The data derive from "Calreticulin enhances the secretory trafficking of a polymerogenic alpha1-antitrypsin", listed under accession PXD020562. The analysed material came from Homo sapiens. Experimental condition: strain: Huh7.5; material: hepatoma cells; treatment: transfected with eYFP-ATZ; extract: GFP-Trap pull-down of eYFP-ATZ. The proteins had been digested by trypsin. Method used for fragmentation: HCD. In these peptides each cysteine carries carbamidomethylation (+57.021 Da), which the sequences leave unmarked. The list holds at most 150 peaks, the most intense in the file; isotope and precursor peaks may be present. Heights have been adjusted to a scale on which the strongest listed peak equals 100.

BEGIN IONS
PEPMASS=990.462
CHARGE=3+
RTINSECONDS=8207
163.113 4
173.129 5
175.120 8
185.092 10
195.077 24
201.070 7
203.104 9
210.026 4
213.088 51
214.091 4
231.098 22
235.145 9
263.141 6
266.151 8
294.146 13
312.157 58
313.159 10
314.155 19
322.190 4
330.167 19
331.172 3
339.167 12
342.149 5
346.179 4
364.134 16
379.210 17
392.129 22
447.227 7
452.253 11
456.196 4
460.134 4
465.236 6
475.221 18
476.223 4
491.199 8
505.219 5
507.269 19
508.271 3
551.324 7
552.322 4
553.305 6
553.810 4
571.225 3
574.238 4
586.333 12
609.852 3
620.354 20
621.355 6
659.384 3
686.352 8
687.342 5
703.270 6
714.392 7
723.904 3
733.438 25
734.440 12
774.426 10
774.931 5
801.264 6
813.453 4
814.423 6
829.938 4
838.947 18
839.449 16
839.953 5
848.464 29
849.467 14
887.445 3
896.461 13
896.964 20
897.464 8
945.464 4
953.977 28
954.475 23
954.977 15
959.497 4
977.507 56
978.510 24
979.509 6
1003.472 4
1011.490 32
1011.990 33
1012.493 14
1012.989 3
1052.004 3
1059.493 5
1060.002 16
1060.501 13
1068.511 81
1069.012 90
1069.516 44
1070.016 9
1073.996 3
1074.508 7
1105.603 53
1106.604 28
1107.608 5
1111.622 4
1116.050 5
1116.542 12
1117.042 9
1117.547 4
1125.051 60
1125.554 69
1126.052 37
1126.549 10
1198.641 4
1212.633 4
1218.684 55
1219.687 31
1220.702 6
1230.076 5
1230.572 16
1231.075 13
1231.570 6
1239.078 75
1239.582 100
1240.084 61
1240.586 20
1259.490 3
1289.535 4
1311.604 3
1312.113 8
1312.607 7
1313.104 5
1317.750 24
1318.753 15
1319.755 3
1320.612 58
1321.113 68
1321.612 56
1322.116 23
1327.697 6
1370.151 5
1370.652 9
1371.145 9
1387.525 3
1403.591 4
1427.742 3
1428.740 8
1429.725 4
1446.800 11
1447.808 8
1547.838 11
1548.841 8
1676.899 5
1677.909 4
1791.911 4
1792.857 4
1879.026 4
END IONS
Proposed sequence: unknown
Precursor neutral mass: 2968.364 Da